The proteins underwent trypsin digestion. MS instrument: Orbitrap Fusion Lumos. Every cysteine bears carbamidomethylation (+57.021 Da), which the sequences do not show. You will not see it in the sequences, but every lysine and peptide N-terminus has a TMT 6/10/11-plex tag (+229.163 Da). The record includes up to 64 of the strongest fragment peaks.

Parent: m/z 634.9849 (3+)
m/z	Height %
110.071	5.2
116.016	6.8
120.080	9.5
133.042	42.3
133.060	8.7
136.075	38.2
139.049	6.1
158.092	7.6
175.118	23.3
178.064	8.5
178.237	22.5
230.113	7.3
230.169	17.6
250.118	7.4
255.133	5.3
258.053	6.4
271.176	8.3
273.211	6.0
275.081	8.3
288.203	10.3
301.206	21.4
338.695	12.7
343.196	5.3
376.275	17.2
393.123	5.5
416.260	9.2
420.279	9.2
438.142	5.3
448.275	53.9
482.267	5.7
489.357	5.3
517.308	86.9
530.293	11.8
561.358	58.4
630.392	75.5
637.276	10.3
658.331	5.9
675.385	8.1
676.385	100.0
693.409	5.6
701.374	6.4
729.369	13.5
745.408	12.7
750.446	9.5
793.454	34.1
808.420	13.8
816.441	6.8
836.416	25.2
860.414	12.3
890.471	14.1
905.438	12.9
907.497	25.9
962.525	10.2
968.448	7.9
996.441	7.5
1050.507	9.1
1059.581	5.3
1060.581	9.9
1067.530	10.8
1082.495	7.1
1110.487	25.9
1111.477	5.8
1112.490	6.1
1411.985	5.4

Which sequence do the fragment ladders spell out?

Precursor record: m/z 634.9849 | charge 3+ | neutral mass 1901.933 Da.

y series from the C-terminal end, starting value H2O + H+ (19.018):
y1 175.118: +156.100 = R
y2 288.203: +113.085 = L/I
y3 416.260: +128.057 = Q
y4 517.308: +101.048 = T
y5 630.392: +113.084 = L/I
y6 793.454: +163.062 = Y
y7 907.497: +114.043 = N
y8 1067.530: +160.033 = C(+57.02)
MH+ exceeds the last y ion by 835.41, corresponding to a stretch that the mass alone does not identify

The b ions, taken from the N-terminus, build up from a proton (1.007):
b1 301.206: +300.199 = A with the terminal +229.16
b2 448.275: +147.069 = F
b3 561.358: +113.083 = L/I
b4 676.385: +115.027 = D
b5 836.416: +160.031 = C(+57.02)
b6 996.441: +160.025 = C(+57.02)
b7 1110.487: +114.046 = N

Calculated mass 1901.933 Da; matched peptide AFLDCCNYITQLR. The steps do not tell L from I, so the letters chosen there are not shown by the ladders.

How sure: 0.99
Assignments: 175.118 y1 +R, 288.203 y2 +L, 416.260 y3 +Q, 517.308 y4 +T, 630.392 y5 +I, 793.454 y6 +Y, 907.497 y7 +N, 1067.530 y8 +C, 301.206 b1 +A, 448.275 b2 +F, 561.358 b3 +L, 676.385 b4 +D, 836.416 b5 +C, 996.441 b6 +C, 1110.487 b7 +N, 158.092 y1-NH3, 271.176 y2-NH3, 890.471 y7-NH3, 1050.507 y8-NH3, 273.211 a1, 420.279 a2, 808.420 a5, 968.448 a6, 1082.495 a7, 230.113 internal-TQ, 275.081 internal-CN, 343.196 internal-ITQ, 438.142 internal-CNY, 120.080 imm(F), 133.042 imm(C(cam)), 136.075 imm(Y), 230.169 whole tag